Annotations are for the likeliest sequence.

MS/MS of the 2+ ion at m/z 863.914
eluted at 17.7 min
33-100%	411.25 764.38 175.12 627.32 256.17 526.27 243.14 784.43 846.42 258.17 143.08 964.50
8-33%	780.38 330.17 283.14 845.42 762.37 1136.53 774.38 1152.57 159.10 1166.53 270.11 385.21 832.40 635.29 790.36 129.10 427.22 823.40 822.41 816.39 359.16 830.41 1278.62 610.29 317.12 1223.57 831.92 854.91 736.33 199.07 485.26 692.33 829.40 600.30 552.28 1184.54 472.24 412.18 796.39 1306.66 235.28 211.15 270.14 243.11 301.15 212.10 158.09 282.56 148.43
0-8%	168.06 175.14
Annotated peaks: y1 +R at 175.12, y3 +HV at 411.25, y4 +D at 526.27, y5 +T at 627.32, y6 +H[+15.9949] at 780.38, y10 at 1184.54, y13++ +ESA at 736.33, b2 +AA at 143.08, b3 +L at 256.17, b4 +E at 385.21, b5 +S at 472.24, b7 +AG at 600.30, y1-NH3 at 158.09, y5-NH3 at 610.29, y6-H2O at 762.37, y10-H2O at 1166.53, y12-CH4SO at 1278.62, prec-CH4SO++ at 831.92, prec-H2O++ at 854.91, internal LES at 330.17
First choice: AALESAGM[+15.9949]TVH[+15.9949]TDHVR (about even)

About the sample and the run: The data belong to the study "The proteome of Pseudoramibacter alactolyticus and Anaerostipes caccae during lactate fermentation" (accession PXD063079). The study covers Anaerostipes caccae and Pseudoramibacter alactolyticus. Sample details: material: cells; time: mid-exponential phase. Proteins were subjected to digestion with trypsin. Acquired on Q Exactive with HCD.